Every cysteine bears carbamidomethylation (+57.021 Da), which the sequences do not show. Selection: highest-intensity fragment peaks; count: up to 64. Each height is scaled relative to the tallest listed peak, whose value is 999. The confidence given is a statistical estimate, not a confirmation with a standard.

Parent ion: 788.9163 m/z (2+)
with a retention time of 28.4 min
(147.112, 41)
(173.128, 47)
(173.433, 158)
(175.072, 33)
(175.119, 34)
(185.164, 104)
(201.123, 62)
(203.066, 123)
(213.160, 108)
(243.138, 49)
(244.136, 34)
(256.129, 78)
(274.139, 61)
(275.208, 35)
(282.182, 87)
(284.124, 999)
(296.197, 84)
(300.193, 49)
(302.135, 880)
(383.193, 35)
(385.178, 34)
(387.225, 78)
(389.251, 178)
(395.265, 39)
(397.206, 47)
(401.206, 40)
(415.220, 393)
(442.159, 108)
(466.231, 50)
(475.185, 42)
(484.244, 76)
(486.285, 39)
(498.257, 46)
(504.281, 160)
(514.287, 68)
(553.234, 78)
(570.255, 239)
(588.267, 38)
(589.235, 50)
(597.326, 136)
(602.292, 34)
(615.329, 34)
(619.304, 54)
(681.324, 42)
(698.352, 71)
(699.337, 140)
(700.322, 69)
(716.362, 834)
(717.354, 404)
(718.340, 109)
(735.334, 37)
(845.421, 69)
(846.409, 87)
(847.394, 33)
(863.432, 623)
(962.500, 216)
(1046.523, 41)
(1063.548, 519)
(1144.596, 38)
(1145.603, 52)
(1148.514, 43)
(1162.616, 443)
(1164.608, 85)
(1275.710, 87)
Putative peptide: DSVIVTVFPDDNKK, almost certain
Elemental formula: C70H113N17O24
Theoretical neutral mass: 1575.8144 Da
Share of listed intensity explained: 80%
Cleavages seen: 12 of 13
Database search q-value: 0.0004
Protein: Pyridoxal-phosphate dependent protein (srpG2, D5RAF5)
Protein positions: 290-303
Taxon: Fusobacterium nucleatum
Measured neutral mass: 1575.818 Da
Residues the ladder does not order: D1-S2
Fragment annotation: b3-H2O = 284.124 | b3 = 302.135 | y6 = 716.362 | y7 = 863.432 | y9 = 1063.548 | y10 = 1162.616 | b4 = 415.220 | internal-PDDNK = 570.255 | y8 = 962.500 | y3 = 389.251 | y4 = 504.281 | y6-NH3 = 699.337 | b6-H2O = 597.326 | b2 = 203.066 | internal-VI = 213.160 | internal-PDDN = 442.159 | internal-VI-CO = 185.164 | y7-NH3 = 846.409 | internal-SVI-H2O = 282.182 | y11 = 1275.710 | a4 = 387.225 | y6-H2O = 698.352 | y7-H2O = 845.421 | b5 = 514.287 | internal-VT = 201.123 | a3 = 274.139 | y5 = 619.304 | y10-NH3 = 1145.603 | internal-SVI = 300.193 | internal-VT-CO = 173.128 | b4-H2O = 397.206 | internal-FPDD = 475.185 | y9-NH3 = 1046.523 | y1 = 147.112 | y10-H2O = 1144.596 | y2 = 275.208 | b6 = 615.329 | a2 = 175.072

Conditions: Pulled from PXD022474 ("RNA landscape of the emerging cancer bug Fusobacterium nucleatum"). The sample under study is from Fusobacterium nucleatum subsp. nucleatum ATCC 23726. The study maps the RNA landscape of Fusobacterium nucleatum and tests the regulatory sRNA FoxI by proteomics. Total protein or outer membrane fractions were analysed from bacteria carrying an empty vector, a FoxI overexpression plasmid, or a plasmid expressing the mutant FoxI-3C, with a gel region of interest analysed. Experimental condition: strain: ATCC 23726. The protein sample was treated with trypsin for digestion. The measurements used Orbitrap Fusion as the mass spectrometer and HCD for fragmentation.